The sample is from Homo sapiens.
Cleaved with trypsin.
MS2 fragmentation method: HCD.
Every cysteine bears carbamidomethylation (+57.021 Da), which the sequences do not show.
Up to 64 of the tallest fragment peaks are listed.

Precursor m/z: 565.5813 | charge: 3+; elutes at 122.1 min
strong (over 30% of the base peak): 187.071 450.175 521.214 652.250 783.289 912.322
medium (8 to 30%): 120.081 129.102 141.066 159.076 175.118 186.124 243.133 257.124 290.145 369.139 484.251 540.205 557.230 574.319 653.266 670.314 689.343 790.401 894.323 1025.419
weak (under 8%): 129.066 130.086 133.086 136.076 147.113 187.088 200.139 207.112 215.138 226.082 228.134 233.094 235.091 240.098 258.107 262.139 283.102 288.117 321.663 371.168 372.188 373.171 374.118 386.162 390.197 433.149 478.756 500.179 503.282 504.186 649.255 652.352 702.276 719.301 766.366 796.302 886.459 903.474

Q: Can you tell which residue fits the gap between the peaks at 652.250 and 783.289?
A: They sit 131.039 apart, and that matches methionine (M) (residue mass 131.040).

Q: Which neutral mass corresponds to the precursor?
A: 1693.722 Da, where the mass equals 3 times (m/z − 1.00728).

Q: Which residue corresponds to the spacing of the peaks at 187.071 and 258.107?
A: The observed gap, 71.036, agrees with the residue mass of alanine (A), 71.037.

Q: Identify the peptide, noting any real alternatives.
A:
#1 GEAGQNLLEMMACDR 99%

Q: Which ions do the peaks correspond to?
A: 129.066 is int. AG | 159.076 is a2 | 175.118 is y1 | 187.071 is b2 | 200.139 is int. NL-CO | 215.138 is int. LE-CO | 228.134 is int. NL | 240.098 is b3-H2O | 243.133 is int. LE | 257.124 is int. AGQ | 258.107 is b3 | 290.145 is y2 | 371.168 is int. AGQN | 433.149 is y3-NH3 | 450.175 is y3 | 504.186 is y4-NH3 | 521.214 is y4 | 540.205 is b6-NH3 | 557.230 is b6 | 652.250 is y5 | 670.314 is b7 | 766.366 is b8-NH3 | 783.289 is y6 | 894.323 is y7-H2O | 1025.419 is y8

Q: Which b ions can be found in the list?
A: b2, b3, b6 and b7.

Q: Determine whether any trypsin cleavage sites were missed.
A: None were missed.